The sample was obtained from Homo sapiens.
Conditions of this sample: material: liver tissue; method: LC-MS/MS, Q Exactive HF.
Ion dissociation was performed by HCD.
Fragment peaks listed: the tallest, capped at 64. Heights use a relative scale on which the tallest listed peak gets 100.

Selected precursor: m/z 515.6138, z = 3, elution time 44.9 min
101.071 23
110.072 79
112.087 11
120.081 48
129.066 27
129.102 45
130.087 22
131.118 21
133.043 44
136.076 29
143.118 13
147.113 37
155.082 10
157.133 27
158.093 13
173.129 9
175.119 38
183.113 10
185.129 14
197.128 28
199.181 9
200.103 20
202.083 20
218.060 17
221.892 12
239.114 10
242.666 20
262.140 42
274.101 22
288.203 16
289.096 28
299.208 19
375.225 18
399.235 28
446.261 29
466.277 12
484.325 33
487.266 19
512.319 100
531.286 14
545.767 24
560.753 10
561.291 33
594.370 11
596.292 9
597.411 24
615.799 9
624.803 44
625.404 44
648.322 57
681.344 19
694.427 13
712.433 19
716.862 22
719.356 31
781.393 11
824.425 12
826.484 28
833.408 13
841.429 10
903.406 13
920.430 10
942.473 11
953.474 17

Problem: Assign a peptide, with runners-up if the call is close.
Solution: LRELISNASDALDK
Estimated confidence: secure, 99%

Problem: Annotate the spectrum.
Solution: 112.087 is R-NH3 immonium, 129.102 is y1-H2O, 130.087 is y1-NH3, 147.113 is y1, 262.140 is y2, 274.101 is internal-ASD, 375.225 is y3, 399.235 is b3, 446.261 is y4, 484.325 is a4, 512.319 is b4, 561.291 is y5, 597.411 is a5, 625.404 is b5, 648.322 is y6, 694.427 is b6-H2O, 712.433 is b6, 719.356 is y7, 826.484 is b7, 833.408 is y8, 903.406 is y9-NH3, 920.430 is y9

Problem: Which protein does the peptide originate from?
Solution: Endoplasmin (HSP90B1, P14625), residues 101 to 114 (not unique: other genes encoding it, 1).

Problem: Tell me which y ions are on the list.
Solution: y1, y2, y3, y4, y5, y6, y7, y8 and y9.

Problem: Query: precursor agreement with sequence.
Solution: Calculated m/z: 515.6141; error: -0.7 ppm.